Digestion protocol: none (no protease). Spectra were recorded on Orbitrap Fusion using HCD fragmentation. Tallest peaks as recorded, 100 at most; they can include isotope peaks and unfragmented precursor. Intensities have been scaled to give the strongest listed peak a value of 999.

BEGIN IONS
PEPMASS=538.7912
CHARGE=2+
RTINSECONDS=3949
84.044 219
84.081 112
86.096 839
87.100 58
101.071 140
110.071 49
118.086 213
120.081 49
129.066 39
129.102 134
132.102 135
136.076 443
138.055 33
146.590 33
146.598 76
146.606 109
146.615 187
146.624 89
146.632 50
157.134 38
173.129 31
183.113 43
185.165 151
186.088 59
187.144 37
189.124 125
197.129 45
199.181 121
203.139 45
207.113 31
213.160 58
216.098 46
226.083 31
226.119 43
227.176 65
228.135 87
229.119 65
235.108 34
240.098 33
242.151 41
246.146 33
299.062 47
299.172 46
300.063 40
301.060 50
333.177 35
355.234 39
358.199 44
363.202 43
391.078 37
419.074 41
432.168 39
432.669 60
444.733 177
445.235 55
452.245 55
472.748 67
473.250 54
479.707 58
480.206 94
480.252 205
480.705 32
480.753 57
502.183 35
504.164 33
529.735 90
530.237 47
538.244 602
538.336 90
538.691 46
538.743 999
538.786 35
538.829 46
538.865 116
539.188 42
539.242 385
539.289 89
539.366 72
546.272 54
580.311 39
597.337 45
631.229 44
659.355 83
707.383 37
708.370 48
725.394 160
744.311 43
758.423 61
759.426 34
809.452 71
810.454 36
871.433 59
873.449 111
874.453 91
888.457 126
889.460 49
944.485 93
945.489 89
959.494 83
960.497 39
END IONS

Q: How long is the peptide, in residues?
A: A total of 9 residues.

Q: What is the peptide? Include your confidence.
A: QLLNQQYAV 99%

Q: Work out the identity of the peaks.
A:
| m/z | ion |
|---|---|
| 84.04 | Q-NH3 immonium |
| 86.10 | L/I immonium |
| 87.10 | L/I immonium iso1 |
| 101.07 | a1 |
| 118.09 | y1 |
| 136.08 | Y immonium |
| 189.12 | y2 |
| 242.15 | b2 |
| 355.23 | b3 |
| 580.31 | b5-NH3 |
| 597.34 | b5 |
| 707.38 | b6-H2O |
| 708.37 | b6-NH3 |
| 725.39 | b6 |
| 871.43 | b7-NH3 |
| 888.46 | b7 |
| 889.46 | b7 iso1 |
| 959.49 | b8 |
| 960.50 | b8 iso1 |

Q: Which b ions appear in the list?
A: b2, b3, b5, b6, b7 and b8.

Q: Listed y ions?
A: y1 and y2.

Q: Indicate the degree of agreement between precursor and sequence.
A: Calculated m/z 538.7904 implies an error of +1.5 ppm.